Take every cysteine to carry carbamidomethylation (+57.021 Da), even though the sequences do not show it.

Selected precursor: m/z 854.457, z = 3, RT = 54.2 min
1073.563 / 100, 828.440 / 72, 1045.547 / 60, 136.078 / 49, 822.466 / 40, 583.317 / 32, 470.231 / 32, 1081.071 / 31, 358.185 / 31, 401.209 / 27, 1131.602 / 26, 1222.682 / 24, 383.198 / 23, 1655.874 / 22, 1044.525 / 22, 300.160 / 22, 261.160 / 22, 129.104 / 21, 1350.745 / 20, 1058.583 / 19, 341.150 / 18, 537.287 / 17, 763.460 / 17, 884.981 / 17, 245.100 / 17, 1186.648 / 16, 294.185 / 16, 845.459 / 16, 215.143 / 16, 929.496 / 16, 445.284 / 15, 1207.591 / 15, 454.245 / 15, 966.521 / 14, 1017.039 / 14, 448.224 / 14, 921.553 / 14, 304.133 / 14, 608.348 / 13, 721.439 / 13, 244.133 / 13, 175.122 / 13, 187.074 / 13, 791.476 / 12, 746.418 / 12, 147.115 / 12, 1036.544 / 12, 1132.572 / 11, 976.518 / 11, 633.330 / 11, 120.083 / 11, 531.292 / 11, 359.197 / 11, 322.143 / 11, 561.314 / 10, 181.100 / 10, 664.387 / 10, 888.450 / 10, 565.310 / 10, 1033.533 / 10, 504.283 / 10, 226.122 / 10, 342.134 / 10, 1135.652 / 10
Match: ADITAGTYLPEDKLPTELELSER (90%)
Formula: C112H181N27O41 | Calculated mass: 2560.2908 Da | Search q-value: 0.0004
Fragment assignments: [(175.122, "y1"), (504.283, "y4"), (633.330, "y5"), (746.418, "y6"), (976.518, "y8"), (1073.563, "y9"), (537.287, "y9^2+"), (1186.648, "y10"), (1655.874, "y14"), (828.440, "y14^2+"), (884.981, "y15^2+"), (966.521, "y16^2+"), (1017.039, "y17^2+"), (1045.547, "y18^2+"), (1081.071, "y19^2+"), (1131.602, "y20^2+"), (187.074, "b2"), (300.160, "b3"), (401.209, "b4"), (1132.572, "b11"), (244.133, "y4-NH3^2+"), (1036.544, "y18-H2O^2+"), (383.198, "b4-H2O"), (215.143, "internal IT"), (304.133, "internal GTY-H2O"), (322.143, "internal GTY"), (342.134, "internal PED"), (470.231, "internal PEDK"), (583.317, "internal PEDKL"), (136.078, "immonium Y")]

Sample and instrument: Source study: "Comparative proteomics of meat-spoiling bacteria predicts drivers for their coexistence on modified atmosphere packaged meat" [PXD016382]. Sample conditions: material: bacterial cells; medium: meat simulation medium; time: exponential growth phase. Protein cleavage by trypsin. The measurements used Q Exactive HF-X as the mass spectrometer and HCD for fragmentation.